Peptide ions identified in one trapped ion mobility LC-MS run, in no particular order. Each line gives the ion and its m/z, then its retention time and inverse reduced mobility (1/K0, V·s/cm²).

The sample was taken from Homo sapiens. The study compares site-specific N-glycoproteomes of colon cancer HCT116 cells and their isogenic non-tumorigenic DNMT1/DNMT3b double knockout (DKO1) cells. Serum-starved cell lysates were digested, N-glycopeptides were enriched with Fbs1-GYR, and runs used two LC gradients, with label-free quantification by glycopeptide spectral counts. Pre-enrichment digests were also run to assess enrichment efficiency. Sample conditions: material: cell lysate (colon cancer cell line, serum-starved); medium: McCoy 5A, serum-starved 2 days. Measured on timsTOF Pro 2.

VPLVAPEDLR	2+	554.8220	28.8	0.935
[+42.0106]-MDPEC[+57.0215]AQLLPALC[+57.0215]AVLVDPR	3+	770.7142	52.9	1.048
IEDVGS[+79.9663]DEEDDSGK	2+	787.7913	15.0	1.001
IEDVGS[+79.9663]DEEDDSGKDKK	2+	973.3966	8.9	1.156
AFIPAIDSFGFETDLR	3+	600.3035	49.8	0.833
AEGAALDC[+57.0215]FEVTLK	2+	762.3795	36.3	1.033
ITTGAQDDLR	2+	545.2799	12.8	0.899
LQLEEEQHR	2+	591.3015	9.9	0.932
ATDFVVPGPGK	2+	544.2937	23.2	0.862
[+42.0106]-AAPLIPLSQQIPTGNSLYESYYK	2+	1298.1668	50.3	1.409
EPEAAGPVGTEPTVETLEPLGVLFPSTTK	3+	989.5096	50.4	1.185
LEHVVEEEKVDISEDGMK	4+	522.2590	22.6	0.863
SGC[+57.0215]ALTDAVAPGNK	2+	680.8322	19.1	0.971
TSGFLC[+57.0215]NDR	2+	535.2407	14.9	0.870
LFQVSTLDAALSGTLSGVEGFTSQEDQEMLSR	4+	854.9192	51.7	1.092
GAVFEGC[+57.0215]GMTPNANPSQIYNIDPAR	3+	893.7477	39.1	0.986
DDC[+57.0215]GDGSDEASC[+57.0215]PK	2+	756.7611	7.7	1.002
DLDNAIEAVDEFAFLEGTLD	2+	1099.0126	53.7	1.209
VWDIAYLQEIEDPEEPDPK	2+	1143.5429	47.0	1.243
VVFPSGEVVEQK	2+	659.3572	25.5	0.999
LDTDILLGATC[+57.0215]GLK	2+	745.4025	40.9	1.068
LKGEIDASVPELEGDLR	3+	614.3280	32.8	0.902
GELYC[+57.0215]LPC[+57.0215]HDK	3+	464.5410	18.4	0.746
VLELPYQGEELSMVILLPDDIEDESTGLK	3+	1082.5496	52.1	1.173
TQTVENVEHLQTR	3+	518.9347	15.0	0.840
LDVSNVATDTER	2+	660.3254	21.1	0.971
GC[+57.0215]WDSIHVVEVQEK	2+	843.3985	28.0	1.117
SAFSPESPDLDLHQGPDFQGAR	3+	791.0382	32.7	0.933
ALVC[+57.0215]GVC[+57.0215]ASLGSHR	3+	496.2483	21.1	0.815
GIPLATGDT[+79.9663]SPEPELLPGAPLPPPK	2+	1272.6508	47.9	1.323
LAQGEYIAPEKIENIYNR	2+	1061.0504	30.9	1.232
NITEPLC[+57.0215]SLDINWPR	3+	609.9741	45.4	0.900
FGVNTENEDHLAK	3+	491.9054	16.2	0.767